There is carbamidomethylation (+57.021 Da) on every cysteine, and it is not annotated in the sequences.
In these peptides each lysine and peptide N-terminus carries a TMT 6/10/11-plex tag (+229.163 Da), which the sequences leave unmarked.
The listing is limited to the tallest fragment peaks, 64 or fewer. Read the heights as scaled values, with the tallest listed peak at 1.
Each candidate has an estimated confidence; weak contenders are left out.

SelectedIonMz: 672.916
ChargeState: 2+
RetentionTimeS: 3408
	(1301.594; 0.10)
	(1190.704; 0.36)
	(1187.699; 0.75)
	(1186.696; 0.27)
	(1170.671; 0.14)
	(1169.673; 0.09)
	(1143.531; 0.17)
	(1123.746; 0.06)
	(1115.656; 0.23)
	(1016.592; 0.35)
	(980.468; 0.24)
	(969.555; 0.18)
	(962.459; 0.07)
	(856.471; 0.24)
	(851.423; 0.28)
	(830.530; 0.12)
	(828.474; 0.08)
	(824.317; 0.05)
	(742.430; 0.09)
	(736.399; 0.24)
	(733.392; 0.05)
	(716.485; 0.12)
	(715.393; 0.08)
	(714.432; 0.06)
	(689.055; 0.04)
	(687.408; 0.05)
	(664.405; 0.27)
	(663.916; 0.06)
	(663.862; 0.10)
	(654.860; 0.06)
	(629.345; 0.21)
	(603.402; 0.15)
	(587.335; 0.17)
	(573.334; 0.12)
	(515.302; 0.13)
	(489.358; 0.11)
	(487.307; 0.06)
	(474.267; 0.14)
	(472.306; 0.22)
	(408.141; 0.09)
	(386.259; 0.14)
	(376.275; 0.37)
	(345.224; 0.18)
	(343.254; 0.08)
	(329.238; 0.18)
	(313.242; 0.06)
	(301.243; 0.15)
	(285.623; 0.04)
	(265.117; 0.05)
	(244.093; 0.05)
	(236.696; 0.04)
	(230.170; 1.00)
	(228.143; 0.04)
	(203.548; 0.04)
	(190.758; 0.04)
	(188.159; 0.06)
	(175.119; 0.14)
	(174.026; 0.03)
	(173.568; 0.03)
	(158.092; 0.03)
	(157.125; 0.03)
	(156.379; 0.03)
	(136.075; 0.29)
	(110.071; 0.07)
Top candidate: VGENLNIK, probability 99%
Modified residues: only the fixed ones
Formula: C54[13C]8H107N13[15N]2O17
Calculated monoisotopic mass: 1343.8178 Da
Intensity explained: 42%
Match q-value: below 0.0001
Residues whose order the peaks leave open: none
Peak labels: 376.275 is y1, 489.358 is y2, 603.402 is y3, 716.485 is y4, 830.530 is y5, 1016.592 is y7, 329.238 is b1, 386.259 is b2, 515.302 is b3, 629.345 is b4, 742.430 is b5, 856.471 is b6, 969.555 is b7, 301.243 is a1, 487.307 is a3, 714.432 is a5, 828.474 is a6, 663.916 is p-H2O^2+, 664.405 is p-NH3^2+, 230.170 is tag ion

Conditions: Derived from Felis catus. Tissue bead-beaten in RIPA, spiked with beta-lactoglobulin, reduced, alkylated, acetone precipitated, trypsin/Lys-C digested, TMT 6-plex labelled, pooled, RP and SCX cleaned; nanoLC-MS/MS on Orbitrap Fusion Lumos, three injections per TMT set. The sample: material: kidney medulla. Protease for the digest: trypsin. Measurements were performed with Orbitrap Fusion Lumos as the instrument.